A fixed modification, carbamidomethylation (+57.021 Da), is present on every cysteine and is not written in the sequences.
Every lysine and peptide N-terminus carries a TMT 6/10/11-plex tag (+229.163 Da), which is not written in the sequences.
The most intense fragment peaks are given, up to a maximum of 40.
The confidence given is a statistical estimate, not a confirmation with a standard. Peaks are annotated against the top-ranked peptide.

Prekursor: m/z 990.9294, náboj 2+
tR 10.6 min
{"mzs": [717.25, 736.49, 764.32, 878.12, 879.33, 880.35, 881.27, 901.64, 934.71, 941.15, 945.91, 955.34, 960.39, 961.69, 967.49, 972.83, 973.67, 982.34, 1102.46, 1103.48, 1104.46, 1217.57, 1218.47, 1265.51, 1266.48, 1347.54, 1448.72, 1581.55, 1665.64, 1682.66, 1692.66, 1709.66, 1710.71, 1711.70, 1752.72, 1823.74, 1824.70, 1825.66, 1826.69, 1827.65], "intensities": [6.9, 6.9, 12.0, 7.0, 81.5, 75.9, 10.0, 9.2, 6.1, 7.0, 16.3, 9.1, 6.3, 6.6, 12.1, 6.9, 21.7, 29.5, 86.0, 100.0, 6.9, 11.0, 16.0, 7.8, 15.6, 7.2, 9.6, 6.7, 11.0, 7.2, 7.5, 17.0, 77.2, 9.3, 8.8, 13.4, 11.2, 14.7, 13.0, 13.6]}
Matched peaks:
1102.46,y13
1217.57,y14 +D
764.32,b5
879.33,b6 +D
1265.51,b11
1709.66,b17
1448.72,b14-H2O
1692.66,b17-NH3
736.49,a5
ID: SGCTEDSGGGQGSGGGEPR (0.90)
Modified residues: only the fixed ones | Formula: C72[13C]4H122N25[15N]O34S | Matched intensity: 30% | Backbone bonds with an ion: 4 of 18 | Taxon: Mus musculus | Neutral mass: 1979.844 Da

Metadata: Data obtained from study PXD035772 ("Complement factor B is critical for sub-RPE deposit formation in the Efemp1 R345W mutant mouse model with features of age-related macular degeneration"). organism=Mus musculus. Enzyme used for proteolysis: trypsin. The spectra come from Orbitrap Fusion Lumos, and fragmentation was by CID. Low-resolution MS/MS; allow 0.5 m/z on fragment masses.